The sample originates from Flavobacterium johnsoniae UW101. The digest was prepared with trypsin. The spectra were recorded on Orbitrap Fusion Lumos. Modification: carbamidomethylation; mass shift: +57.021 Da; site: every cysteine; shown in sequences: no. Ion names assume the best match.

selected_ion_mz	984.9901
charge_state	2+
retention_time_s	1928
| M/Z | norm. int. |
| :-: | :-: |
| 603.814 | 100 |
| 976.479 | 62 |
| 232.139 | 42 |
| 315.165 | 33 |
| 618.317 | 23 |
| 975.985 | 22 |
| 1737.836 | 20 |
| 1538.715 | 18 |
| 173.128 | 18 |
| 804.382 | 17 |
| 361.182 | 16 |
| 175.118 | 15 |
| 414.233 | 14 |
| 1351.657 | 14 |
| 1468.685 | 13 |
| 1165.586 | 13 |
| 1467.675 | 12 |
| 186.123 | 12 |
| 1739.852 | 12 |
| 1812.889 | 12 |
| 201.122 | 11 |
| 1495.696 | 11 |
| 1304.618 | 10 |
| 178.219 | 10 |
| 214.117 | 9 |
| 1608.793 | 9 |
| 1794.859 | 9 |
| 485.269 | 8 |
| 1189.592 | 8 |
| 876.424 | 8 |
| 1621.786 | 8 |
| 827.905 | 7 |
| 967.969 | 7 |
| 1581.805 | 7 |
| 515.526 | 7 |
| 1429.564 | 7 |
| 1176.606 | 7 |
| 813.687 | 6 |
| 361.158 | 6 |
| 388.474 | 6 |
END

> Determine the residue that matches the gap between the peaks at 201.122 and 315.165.
The gap amounts to 114.043; the matching residue is asparagine (N) at residue mass 114.043.

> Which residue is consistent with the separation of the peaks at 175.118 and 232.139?
It works out to 57.021, which fits glycine (G) (residue mass 57.021).

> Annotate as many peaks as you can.
175.12 -> y1, 232.14 -> y2, 361.18 -> y3, 618.32 -> y5, 804.38 -> y7, 603.81 -> y10++, 827.91 -> y14++, 201.12 -> b2, 315.17 -> b3, 414.23 -> b4, 485.27 -> b5, 1165.59 -> b10, 1351.66 -> b12, 1608.79 -> b14, 1737.84 -> b15, 1794.86 -> b16, 1189.59 -> y10-NH3, 1304.62 -> y11-NH3, 1467.68 -> y12-NH3, 1538.72 -> y13-NH3, 876.42 -> y15-NH3++, 173.13 -> a2, 975.99 -> parent-H2O++, 976.48 -> parent-NH3++, 186.12 -> int NV-CO, 214.12 -> int NV, 1468.69 -> y12-NH3 isotope

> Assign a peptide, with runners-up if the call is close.
SINVAYDFVRGEKEEGR
Assignment confidence: confident

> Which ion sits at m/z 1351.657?
The signal at m/z 1351.657 is annotated b12: the first 12 residues (SINVAYDFVRGE), charge 1+.

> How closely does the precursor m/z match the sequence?
The calculated m/z comes out at 984.9923, for an error of -2.3 ppm.

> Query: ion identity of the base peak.
The peak at m/z 603.814 comes from y10++, that is, the last 10 residues (FVRGEKEEGR), charge 2+.

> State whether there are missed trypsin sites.
Cleavage was missed after R10 and K13, for a total of 2.